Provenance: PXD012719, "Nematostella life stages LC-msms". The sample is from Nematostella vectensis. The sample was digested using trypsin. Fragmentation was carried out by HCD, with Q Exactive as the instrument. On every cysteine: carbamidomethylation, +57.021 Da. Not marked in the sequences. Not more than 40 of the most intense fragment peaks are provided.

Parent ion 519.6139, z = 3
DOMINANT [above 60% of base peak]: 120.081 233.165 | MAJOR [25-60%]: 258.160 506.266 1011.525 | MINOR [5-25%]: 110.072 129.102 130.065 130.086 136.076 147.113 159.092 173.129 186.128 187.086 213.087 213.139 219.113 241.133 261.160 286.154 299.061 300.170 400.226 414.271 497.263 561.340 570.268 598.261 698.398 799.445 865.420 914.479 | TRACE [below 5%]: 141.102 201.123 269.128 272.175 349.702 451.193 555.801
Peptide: FIWVPDTHFPGIK (near certain)
Modified residues: none | Formula: C78H109N17O17 | Intensity explained: 82% | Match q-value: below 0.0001 | Source protein: Neurotransmitter-gated ion-channel ligand-binding domain-containing protein (NEMVEDRAFT_v1g127934, A7SQS7) | Protein's organism: Nematostella vectensis | Neutral mass: 1555.820 Da | Order taken from the database: F1-I2, P10-I12
Peak identities:
120.08  immonium F
233.17  a2
258.16  int WV-CO
506.27  y9++
1011.53  y9
159.09  immonium W
414.27  y4
598.26  int PDTHF
561.34  y5
497.26  y9-H2O++
147.11  y1
129.10  y1-H2O
799.45  y7
261.16  b2
213.09  int PD
400.23  y7++
286.15  int WV
130.09  y1-NH3
300.17  int IW
698.40  y6
914.48  y8
110.07  immonium H
451.19  int PDTH
555.80  y10++
272.18  int IW-CO
349.70  y6++